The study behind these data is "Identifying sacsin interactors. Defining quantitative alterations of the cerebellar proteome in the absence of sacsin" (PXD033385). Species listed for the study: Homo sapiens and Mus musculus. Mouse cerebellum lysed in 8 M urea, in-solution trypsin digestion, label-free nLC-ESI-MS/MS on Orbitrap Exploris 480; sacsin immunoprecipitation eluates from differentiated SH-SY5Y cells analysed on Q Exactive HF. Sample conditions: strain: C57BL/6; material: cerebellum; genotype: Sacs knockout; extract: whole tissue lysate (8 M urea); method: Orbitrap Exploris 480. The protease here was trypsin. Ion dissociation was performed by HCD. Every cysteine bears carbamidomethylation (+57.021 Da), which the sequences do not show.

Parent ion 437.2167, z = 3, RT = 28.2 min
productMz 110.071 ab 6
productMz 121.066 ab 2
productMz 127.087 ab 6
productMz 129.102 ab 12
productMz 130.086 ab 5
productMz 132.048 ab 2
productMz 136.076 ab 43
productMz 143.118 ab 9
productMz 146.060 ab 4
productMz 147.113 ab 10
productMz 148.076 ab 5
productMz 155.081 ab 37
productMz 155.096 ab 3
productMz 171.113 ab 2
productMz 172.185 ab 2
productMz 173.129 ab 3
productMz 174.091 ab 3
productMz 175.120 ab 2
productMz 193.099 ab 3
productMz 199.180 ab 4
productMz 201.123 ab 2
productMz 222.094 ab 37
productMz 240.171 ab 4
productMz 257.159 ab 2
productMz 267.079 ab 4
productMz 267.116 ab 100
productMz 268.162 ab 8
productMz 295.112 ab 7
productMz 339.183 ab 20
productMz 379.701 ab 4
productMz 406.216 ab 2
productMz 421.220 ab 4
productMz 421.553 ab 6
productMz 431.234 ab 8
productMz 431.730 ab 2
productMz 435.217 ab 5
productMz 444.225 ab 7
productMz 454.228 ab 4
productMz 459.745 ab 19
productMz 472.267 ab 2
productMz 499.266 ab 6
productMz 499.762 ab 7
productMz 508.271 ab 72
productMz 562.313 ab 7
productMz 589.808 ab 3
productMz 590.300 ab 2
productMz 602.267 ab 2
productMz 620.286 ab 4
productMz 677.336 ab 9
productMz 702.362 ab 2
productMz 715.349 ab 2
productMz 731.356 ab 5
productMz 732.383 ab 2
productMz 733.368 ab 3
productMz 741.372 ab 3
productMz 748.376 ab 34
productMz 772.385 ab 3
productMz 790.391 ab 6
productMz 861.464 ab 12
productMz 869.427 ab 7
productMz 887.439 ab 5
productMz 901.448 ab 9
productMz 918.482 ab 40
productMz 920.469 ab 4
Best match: MYPGIADRMQK
Estimated confidence: 50%
Other candidates: MYPGLADRMQK (prob. 50%)
Precursor neutral mass: 1308.628 Da
Interpreted peaks (top candidate): 127.087 internal-PG-CO, 129.102 y1-H2O, 130.086 y1-NH3, 136.076 imm(Y), 143.118 internal-GI-CO, 147.113 y1, 155.081 internal-PG, 171.113 internal-GI, 257.159 y2-H2O, 267.116 a2, 295.112 b2, 339.183 y9^3+, 406.216 y3, 431.234 y7^2+, 454.228 internal-PGIAD, 459.745 y8^2+, 499.266 y9-H2O^2+, 499.762 y9-NH3^2+, 508.271 y9^2+, 562.313 y4, 589.808 y10^2+, 677.336 y5, 731.356 y6-NH3, 748.376 y6, 861.464 y7, 901.448 y8-NH3, 918.482 y8